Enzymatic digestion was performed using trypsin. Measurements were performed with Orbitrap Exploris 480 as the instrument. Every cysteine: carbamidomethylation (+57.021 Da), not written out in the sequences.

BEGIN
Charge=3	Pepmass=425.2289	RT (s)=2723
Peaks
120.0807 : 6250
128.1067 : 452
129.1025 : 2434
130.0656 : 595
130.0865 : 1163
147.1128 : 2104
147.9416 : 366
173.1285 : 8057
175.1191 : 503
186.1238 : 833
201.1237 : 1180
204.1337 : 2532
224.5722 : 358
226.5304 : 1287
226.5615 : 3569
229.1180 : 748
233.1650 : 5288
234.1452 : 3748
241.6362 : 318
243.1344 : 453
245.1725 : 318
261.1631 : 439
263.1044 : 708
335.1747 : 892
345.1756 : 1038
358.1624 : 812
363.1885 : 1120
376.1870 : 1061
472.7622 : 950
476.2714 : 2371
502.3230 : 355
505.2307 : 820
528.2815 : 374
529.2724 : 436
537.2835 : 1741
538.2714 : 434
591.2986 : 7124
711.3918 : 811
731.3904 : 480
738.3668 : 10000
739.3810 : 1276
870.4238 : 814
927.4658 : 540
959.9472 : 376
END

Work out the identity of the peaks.
y1+ +K at 147.1128; y2+ +G at 204.1337; y3+ +M at 335.1747; y6+ +PWL at 731.3904; y8++ +GR at 472.7622; y9++ +E at 537.2835; b2+ +SL at 201.1237; y1-H2O+ at 129.1025; y1-NH3+ at 130.0865; y2-H2O+ at 186.1238; y9-H2O++ at 528.2815; a2+ at 173.1285

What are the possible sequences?
1. SLEGRPWLMGK (confidence 0.99)

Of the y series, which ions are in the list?
y1, y2, y3, y6, y8 and y9.

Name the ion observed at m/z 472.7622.
The peak at m/z 472.7622 is assigned to y8++, which represents the last 8 residues (GRPWLMGK), charge 2+.

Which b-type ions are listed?
b2.

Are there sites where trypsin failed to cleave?
No, none.